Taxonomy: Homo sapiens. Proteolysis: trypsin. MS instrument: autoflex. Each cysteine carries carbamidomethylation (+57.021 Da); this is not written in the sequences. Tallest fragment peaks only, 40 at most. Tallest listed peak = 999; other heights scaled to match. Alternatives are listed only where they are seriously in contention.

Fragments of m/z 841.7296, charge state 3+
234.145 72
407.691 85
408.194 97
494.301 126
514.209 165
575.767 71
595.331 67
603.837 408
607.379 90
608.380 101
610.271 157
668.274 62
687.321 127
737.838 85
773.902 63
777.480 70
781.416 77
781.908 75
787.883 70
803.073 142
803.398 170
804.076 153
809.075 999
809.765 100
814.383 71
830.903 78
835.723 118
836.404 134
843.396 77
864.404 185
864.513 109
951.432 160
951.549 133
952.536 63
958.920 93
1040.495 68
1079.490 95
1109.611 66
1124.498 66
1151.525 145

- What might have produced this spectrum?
  - SMAHSPGPVSQAS(ph)PGTSSAVLFLSK: 99%

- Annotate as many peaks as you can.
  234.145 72 y2
407.691 85 unknown
408.194 97 unknown
494.301 126 y4
514.209 165 b5
575.767 71 b12 2+
595.331 67 y12-NH3 2+
603.837 408 y12 2+
607.379 90 y5
608.380 101 unknown
610.271 157 b13-H3PO4 2+
668.274 62 b7
687.321 127 b15-H3PO4 2+
737.838 85 b16-H3PO4 2+
773.902 63 unknown
777.480 70 y7
781.416 77 y16-H3PO4 2+
781.908 75 unknown
787.883 70 unknown
803.073 142 unknown
803.398 170 unknown
804.076 153 unknown
809.075 999 precursor-H3PO4 3+
809.765 100 unknown
814.383 71 unknown
830.903 78 unknown
835.723 118 precursor-H2O 3+
836.404 134 a9
843.396 77 unknown
864.404 185 b9
864.513 109 y8
951.432 160 b10
951.549 133 y9
952.536 63 unknown
958.920 93 b20 2+
1040.495 68 y21-NH3 2+
1079.490 95 b11
1109.611 66 y11
1124.498 66 unknown
1151.525 145 unknown

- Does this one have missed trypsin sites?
  No site was missed.

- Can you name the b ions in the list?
  b5, b7, b9, b10, b11, b12 and b20.

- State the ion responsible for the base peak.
  The ion precursor-H3PO4 3+ gives the peak at m/z 809.075; it corresponds to the whole peptide after loss of phosphoric acid.